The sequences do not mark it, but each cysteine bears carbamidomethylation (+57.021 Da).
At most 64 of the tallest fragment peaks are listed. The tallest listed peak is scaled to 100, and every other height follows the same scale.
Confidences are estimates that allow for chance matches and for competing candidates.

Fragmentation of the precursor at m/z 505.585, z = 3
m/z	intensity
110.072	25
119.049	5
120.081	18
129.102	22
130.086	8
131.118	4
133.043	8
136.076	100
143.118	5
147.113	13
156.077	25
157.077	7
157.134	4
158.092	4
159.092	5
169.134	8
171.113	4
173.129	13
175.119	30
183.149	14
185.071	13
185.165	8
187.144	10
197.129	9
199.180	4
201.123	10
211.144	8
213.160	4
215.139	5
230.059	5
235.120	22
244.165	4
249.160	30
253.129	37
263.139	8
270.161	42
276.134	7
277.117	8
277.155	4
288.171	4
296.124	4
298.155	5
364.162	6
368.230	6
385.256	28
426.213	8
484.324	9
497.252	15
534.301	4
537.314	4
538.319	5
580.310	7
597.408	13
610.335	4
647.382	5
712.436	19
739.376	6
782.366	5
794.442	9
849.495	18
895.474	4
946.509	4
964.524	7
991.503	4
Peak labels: 110.072 is immonium H; 133.043 is immonium C(cam); 136.076 is immonium Y; 158.092 is y1-NH3; 175.119 is y1; 249.160 is a2; 277.155 is b2; 368.230 is y3-NH3; 385.256 is y3; 484.324 is y4; 597.408 is y5; 712.436 is y6; 849.495 is y7; 946.509 is y8-H2O; 964.524 is y8
Likeliest peptide: YLCNDHDLVPIR
ID confidence: very high, 99%
Alternatives: none
Mods: only the fixed ones; Bonds covered: 8 of 11; Precursor neutral mass: 1513.733 Da

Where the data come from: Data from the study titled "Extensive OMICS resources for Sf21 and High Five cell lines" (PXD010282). Species in the dataset: Spodoptera frugiperda and Trichoplusia ni. Sample details: strain: Sf21; material: cells; extract: tryptic peptides, high pH reversed-phase prefractionated; method: MaxQuant Andromeda peak list, HCD FTMS. Peptides were produced with trypsin as the protease. Fragment peaks have been charge-reduced to 1+ wherever their charge could be determined.